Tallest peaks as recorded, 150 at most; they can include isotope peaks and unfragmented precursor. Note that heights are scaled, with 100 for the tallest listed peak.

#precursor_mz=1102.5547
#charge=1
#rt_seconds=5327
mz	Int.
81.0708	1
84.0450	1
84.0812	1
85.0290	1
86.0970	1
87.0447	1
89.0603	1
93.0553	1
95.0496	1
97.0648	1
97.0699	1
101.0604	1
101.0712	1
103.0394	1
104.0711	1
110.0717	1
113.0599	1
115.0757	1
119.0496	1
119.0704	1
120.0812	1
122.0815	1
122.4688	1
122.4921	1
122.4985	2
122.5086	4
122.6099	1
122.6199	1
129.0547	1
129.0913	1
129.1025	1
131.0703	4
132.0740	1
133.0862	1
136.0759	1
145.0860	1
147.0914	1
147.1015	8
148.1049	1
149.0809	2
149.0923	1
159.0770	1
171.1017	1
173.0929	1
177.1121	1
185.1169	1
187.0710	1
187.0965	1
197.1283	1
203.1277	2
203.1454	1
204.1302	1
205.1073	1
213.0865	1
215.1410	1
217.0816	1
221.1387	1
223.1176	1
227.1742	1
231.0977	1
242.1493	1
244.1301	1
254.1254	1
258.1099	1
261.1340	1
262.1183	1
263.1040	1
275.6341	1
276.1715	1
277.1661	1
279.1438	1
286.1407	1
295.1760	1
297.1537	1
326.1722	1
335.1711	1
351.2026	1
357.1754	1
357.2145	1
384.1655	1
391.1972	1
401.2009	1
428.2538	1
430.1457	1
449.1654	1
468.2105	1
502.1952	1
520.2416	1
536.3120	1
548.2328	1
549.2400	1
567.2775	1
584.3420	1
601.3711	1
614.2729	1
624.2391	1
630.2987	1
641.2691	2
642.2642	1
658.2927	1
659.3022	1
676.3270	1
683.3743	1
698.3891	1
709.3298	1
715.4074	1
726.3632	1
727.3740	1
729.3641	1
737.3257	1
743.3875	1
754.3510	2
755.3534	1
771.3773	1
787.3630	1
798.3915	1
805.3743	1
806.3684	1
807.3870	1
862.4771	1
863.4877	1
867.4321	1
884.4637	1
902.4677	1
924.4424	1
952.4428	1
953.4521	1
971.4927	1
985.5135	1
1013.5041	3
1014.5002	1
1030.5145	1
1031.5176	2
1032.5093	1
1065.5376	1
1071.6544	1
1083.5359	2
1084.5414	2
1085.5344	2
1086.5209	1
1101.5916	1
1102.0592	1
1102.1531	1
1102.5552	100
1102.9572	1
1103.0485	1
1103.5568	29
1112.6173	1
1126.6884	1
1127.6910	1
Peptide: [Gln->pyro-Glu]-QEFNRLLEA - very high, 99%
Modifications: cyclisation to pyroglutamate on the N-terminus
Formula: C49H75N13O16
Error: +1.8 ppm
Bonds covered: 7 of 8
Source protein: Lysine-specific histone demethylase 1A (KDM1A, O60341)
Residues whose order the peaks leave open: Q1-E2
Peak labels:
a1 84.0450
imm(L/I) 86.0970
imm(Q) 101.0712
imm(F) 120.0812
a2 213.0865
b4 502.1952
y5-NH3 584.3420
y5 601.3711
a5 630.2987
b5-NH3 641.2691
b5 658.2927
b5 iso1 659.3022
y6-NH3 698.3891
y6 715.4074
a6 743.3875
b6-NH3 754.3510
b6-NH3 iso1 755.3534
b6 771.3773
y7 862.4771
y7 iso1 863.4877
b7-NH3 867.4321
b7 884.4637
a8 985.5135
b8 1013.5041
b8 iso1 1014.5002
p-H2O 1084.5414
p 1102.5552
p iso1 1103.5568

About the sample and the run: Sample source (organism): Homo sapiens. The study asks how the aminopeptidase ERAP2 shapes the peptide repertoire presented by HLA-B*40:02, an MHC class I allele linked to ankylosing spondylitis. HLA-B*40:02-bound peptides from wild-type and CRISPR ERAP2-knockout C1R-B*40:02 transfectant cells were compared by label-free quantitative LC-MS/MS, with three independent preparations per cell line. The analysis was done without digesting the sample with a protease. Fragment spectra were generated by HCD and measured on Q Exactive.